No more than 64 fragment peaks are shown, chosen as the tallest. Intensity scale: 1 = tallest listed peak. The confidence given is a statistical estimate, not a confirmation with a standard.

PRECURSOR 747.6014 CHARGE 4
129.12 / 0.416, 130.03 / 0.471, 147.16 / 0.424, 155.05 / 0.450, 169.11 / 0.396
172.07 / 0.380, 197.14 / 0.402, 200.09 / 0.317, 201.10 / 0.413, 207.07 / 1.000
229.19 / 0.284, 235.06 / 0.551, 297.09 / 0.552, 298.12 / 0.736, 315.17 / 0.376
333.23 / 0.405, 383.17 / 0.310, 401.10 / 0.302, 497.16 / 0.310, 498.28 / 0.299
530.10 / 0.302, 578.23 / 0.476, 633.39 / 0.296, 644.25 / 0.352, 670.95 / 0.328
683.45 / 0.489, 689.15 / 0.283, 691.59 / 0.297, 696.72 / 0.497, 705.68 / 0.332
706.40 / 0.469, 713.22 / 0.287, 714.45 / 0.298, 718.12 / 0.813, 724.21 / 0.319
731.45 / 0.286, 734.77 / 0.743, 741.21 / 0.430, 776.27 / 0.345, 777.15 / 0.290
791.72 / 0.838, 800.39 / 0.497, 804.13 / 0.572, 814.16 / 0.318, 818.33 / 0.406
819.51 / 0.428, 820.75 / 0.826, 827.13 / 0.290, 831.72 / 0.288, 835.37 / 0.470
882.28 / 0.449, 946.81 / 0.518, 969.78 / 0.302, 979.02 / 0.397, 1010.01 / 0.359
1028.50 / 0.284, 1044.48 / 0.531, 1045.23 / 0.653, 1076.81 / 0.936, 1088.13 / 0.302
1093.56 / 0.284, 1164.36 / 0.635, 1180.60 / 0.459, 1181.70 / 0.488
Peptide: no peptide assigned
Precursor neutral mass: 2986.376 Da

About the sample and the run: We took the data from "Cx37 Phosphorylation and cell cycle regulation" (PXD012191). Material from Mus musculus was analysed. Conditions of this sample: strain: iRin37-WT (rat insulinoma cell line); material: cells, immunoprecipitated Cx37 gel band; genotype: doxycycline-inducible wild type Cx37; time: 24 h doxycycline induction; extract: Cx37 immunoprecipitation, in-gel trypsin digest. Data were collected on Orbitrap Fusion Lumos. Low-resolution MS/MS; allow 0.5 m/z on fragment masses.